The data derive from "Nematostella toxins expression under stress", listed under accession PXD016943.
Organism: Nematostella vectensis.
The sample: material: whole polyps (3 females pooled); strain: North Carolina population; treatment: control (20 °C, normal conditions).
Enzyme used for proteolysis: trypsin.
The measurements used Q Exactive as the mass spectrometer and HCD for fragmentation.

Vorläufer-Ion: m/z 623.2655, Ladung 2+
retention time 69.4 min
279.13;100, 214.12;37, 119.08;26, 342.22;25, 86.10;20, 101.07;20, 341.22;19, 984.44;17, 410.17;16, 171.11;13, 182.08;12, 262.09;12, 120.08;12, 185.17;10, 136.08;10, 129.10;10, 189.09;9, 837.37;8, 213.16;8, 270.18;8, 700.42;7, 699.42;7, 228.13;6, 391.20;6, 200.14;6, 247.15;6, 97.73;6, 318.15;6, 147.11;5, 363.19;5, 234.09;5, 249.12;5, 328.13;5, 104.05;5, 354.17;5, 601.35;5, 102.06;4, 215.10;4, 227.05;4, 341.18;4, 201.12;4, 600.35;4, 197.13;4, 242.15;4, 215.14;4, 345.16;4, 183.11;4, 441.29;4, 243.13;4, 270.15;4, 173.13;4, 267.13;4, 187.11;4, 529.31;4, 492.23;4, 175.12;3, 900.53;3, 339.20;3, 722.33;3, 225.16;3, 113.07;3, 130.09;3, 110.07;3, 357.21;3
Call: TC[Carbamidomethyl]FDVMESEK
Match probability: 99%
Elemental formula: C51H80N12O20S2
Theoretical neutral mass: 1244.5053 Da
Precursor mass error: +8.9 ppm
Matched intensity: 16%
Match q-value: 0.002
Protein: Glutamine synthetase (NEMVEDRAFT_v1g243257, A7S6S5)
Location: 117-126
Organism: Nematostella vectensis
Neutral mass: 1244.516 Da
Order not fixed by the main ion series: T1-C2, V5-M6, S8-E9
Labelled peaks:
immonium E 102.06
immonium M 104.05
immonium F 120.08
y_1-18 129.10
y_1-17 130.09
y_1 147.11
a_2 234.09
b_2 262.09
y_3 363.19
y_4 492.23
y_6 722.33
y_7 837.37
y_8 984.44